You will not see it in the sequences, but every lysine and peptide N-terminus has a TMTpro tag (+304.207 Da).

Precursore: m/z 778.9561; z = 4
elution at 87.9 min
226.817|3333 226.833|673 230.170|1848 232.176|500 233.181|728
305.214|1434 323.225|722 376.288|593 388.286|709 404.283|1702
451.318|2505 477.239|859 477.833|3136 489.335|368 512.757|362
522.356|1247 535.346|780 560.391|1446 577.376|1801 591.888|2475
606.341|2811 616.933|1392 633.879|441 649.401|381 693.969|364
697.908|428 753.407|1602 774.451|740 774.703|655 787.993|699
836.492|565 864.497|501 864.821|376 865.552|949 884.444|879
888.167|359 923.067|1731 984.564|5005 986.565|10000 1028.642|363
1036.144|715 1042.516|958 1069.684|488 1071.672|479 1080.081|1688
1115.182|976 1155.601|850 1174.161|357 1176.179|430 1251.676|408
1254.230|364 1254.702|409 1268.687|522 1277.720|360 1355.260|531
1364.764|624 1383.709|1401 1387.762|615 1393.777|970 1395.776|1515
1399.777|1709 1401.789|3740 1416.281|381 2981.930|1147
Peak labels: 451.32 y(1) +K; 522.36 y(2) +A; 477.83 y(3) 2+ +K; 1069.68 y(4) +D; 535.35 y(4) 2+; 591.89 y(5) 2+ +I; 649.40 y(6) 2+ +D; 865.55 y(7) 2+ +K; 577.38 y(7) 3+; 923.07 y(8) 2+ +D; 1036.14 y(10) 2+ +LL; 1071.67 y(11) 2+ +A; 1115.18 y(12) 2+ +S; 1254.23 y(14) 2+ +FM; 836.49 y(14) 3+; 1355.26 y(16) 2+ +SD; 404.28 b(1) +V; 606.34 b(3) +SD; 753.41 b(4) +F; 884.44 b(5) +M; 1042.52 b(7) +SA; 1155.60 b(8) +L; 1268.69 b(9) +L; 1383.71 b(10) +D; 1080.08 b(14) 2+; 864.50 b(15) 3+ +K; 888.17 b(16) 3+ +A; 376.29 a(1); 774.45 precursor-H2O 4+; 774.70 precursor-NH3 4+; 305.21 tag ion
Hits:
#1 VSDFMSALLDKDIDKAK (very high)
PTMs: only the fixed ones; Molecular formula: C115[13C]28H238N24[15N]8O40S; Precursor mass error: -1.4 ppm; Explained intensity: 45%; Backbone bonds with an ion: 15 of 16; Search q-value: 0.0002; Source protein: Schlafen group 3-like DNA/RNA helicase domain-containing protein (Bd2676, Q6MJU2); Position in protein: 458-474; Order not shown by the fragments: S2-D3

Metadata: Taxonomy: Bdellovibrio bacteriovorus HD100. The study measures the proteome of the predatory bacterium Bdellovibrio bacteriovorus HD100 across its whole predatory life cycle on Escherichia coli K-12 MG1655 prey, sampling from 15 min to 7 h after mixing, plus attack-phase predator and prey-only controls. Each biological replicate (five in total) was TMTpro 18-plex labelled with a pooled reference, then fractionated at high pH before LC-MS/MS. The sample: strain: HD100 and K-12 MG1655; material: cell pellet; genotype: wild type; medium: Ca/HEPES buffer. Digested with trypsin. For these measurements the instrument was Orbitrap Fusion Lumos.